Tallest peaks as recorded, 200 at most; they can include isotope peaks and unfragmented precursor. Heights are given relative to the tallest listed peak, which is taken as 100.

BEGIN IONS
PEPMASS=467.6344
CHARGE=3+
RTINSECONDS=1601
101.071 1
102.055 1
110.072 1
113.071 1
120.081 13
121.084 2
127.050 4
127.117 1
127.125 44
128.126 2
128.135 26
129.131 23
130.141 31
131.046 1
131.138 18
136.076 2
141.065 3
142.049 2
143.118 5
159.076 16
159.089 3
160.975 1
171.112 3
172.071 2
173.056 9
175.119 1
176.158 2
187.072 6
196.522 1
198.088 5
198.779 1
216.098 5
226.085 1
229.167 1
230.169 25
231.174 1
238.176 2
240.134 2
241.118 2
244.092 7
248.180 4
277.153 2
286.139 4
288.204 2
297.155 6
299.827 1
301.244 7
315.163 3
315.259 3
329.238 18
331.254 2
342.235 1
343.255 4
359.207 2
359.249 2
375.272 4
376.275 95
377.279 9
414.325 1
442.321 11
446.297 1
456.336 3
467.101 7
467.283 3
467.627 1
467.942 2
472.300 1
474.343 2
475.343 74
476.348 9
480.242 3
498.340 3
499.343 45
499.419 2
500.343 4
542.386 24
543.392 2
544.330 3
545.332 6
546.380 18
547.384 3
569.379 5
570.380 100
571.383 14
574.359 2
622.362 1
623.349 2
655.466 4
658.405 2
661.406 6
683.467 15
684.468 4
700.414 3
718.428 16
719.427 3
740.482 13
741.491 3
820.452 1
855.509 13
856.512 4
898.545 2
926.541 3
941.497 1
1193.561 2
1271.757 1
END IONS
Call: (tmt)-VLGALGN(deam)AVK(tmt) - near certain
Molecular formula: C58[13C]8H115N13[15N]2O17; Calculated mass: 1399.8804 Da; Precursor error: +0.7 ppm; Bond coverage: 9 of 9; Protein match: Hemoglobin subunit alpha-D (HBAD, P02001); Position in protein: 62-71; Precursor neutral mass: 1399.881 Da; Order taken from the database: none
Identified fragments:
127.125  tag reporter
128.126  tag reporter
128.135  tag reporter
129.131  tag reporter
130.141  tag reporter
131.138  tag reporter
143.118  LG-CO internal
159.076  N(deam)A-CO internal
171.112  LG internal
173.056  GN(deam) internal
187.072  N(deam)A internal
230.169  tag ion
231.174  tag ion isotope
238.176  y2^2
244.092  GN(deam)A internal
286.139  LGN(deam) internal
301.244  a1
329.238  b1
359.249  y1-NH3
376.275  y1
377.279  y1 isotope
414.325  a2
442.321  b2
475.343  y2
476.348  y2 isotope
499.343  b3
500.343  b3 isotope
542.386  a4
543.392  a4 isotope
546.380  y3
547.384  y3 isotope
570.380  b4
571.383  b4 isotope
655.466  a5
661.406  y4
683.467  b5
684.468  b5 isotope
718.428  y5
719.427  y5 isotope
740.482  b6
741.491  b6 isotope
855.509  b7
856.512  b7 isotope
926.541  b8

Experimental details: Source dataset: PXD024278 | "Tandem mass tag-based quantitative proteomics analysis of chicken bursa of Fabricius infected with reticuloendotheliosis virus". Species sampled: Gallus gallus. Conditions of this sample: strain: specific-pathogen-free chicken; material: bursa of Fabricius; fraction: 8. The protease used was trypsin. Instrument: Q Exactive Plus, HCD.